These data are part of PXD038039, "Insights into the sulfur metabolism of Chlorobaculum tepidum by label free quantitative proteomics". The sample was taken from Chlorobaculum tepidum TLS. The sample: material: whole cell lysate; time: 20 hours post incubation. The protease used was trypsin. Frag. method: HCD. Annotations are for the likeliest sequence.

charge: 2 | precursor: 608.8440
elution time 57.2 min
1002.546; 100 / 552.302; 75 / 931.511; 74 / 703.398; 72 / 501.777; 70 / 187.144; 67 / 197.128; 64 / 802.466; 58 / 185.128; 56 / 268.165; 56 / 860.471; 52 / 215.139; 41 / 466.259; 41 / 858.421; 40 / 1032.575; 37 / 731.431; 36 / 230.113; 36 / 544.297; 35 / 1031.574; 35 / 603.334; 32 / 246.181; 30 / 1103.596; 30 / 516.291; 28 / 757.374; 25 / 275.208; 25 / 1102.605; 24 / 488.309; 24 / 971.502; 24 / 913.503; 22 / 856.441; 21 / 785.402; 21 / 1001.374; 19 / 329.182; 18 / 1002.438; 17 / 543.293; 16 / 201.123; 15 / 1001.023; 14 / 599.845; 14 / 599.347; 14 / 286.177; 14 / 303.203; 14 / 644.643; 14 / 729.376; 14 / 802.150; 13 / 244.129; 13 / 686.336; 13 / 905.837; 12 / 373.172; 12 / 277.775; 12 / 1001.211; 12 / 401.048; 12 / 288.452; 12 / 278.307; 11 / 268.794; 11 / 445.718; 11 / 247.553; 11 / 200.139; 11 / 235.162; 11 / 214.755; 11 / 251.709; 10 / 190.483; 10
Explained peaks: y2 +VK = 246.181; y4 +EL = 488.309; y5 +D = 603.334; y6 +K = 731.431; y7 +E = 860.471; y8 +A = 931.511; y8++ = 466.259; y9 +A = 1002.546; y9++ = 501.777; y10 +T = 1103.596; y10++ = 552.302; b2 +LT = 215.139; b3 +A = 286.177; b7 = 729.376; b8 +E = 858.421; b9 +L = 971.502; y8-H2O = 913.503; y10-H2O++ = 543.293; b2-H2O = 197.128; b3-H2O = 268.165; a2 = 187.144; int. KD = 244.129; int. AEK = 329.182; int. EKD = 373.172
Interpretation: LTAAEKDELVK, probability 99%
Elemental formula: C53H93N13O19; Precursor error: +2.0 ppm; Cleavages seen: 9 of 10; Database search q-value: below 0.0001